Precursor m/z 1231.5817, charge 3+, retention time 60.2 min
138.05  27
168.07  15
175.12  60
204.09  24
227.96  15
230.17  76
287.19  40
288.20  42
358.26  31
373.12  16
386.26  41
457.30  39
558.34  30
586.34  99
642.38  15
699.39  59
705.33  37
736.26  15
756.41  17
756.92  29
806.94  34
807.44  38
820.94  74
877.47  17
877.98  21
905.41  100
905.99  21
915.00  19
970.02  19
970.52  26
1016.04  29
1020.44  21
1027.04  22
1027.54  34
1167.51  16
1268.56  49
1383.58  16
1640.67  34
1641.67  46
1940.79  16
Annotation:
175.12 y1
230.17 tag ion
287.19 b1
288.20 y2
358.26 a2
373.12 internal-PC[Carbamidomethyl]D
386.26 b2
457.30 b3
558.34 a4
586.34 b4
699.39 b9++
705.33 y5
736.26 internal-PC[Carbamidomethyl]DTFD
756.41 b10++
756.92 b10++ isotope
820.94 b11++
877.47 b12++
877.98 b12++ isotope
905.41 y7
905.99 b13++
970.02 b14++
970.52 b14++ isotope
1020.44 y8
1027.04 b15++
1027.54 b15++ isotope
1167.51 y9
1268.56 y10
1383.58 y11
1640.67 y13
1641.67 y13 isotope
Putative peptide: [TMT6plex]-GVAEPNK[TMT6plex]QDNEIGQNPC[Carbamidomethyl]DTFDAEC[Carbamidomethyl]QELR
Probability correct: 99%
Other contenders: nothing close
Theoretical neutral mass: 3691.7248 Da | Explained intensity: 83% | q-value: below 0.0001 | From protein: Isoform F of Papilin (Ppn, Q868Z9-2) | Protein positions: 2249-2276 | Species: Drosophila melanogaster | Order taken from the database: P5-D9, P16-C17, A22-E23, C24-E26

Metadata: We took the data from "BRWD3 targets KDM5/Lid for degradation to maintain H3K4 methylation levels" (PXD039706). Sample from Drosophila melanogaster. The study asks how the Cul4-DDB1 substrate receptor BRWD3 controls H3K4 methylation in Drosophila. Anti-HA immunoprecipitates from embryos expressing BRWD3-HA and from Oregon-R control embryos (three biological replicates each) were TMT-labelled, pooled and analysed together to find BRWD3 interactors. Experimental condition: material: embryos; time: 18-24 h after egg laying; extract: anti-HA immunoprecipitation; mixed conditions: BRWD3-HA IP and Oregon-R control IP, 3 replicates each. Peptides were produced with trypsin as the protease. Run on Orbitrap Fusion, fragmented with HCD.